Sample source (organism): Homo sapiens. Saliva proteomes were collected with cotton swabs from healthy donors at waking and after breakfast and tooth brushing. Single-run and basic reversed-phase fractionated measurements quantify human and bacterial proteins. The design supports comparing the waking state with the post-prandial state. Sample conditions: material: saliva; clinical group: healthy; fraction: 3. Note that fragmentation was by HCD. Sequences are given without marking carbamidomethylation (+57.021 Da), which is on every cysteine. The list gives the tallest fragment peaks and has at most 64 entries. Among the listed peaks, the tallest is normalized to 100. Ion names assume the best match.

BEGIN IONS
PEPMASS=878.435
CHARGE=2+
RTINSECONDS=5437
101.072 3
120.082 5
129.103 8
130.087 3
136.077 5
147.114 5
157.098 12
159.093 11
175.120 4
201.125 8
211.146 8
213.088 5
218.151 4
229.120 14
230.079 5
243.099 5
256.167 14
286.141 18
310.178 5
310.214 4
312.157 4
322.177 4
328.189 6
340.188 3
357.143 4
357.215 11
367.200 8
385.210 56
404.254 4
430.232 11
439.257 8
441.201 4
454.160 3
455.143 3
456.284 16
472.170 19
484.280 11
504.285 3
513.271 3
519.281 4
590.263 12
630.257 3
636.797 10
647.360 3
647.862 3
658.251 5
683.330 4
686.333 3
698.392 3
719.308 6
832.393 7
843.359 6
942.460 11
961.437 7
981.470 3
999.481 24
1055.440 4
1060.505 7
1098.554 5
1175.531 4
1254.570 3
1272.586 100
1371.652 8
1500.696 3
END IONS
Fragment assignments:
- y1, 147.114
- y2, 218.151
- y4, 430.232
- y5, 590.263
- y6, 719.308
- y7, 832.393
- y8, 961.437
- y9, 1060.505
- y10, 1175.531
- y11, 1272.586
- y11 2+, 636.797
- y12, 1371.652
- y12 2+, 686.333
- y13, 1500.696
- b2, 157.098
- b3, 256.167
- b4, 385.210
- b5, 484.280
- y1-NH3, 130.087
- y2-NH3, 201.125
- y11-H2O, 1254.570
- b4-H2O, 367.200
- a2, 129.103
- a4, 357.215
- a5, 456.284
- int PD, 213.088
- int VE, 229.120
- int GVE, 286.141
- int VEV-H2O, 310.178
- int VPD, 312.157
- int VEV, 328.189
- int EVPD, 441.201
- int PDVELE, 683.330
Best hit: VGVEVPDVELECPDAK, 99%
Formula: C75H122N18O28S
Monoisotopic mass: 1754.8397 Da
Bond coverage: 13 of 15
Protein: Neuroblast differentiation-associated protein AHNAK (AHNAK, Q09666)
Observed mass: 1754.855 Da
Residues the ladder does not order: V1-G2, P13-D14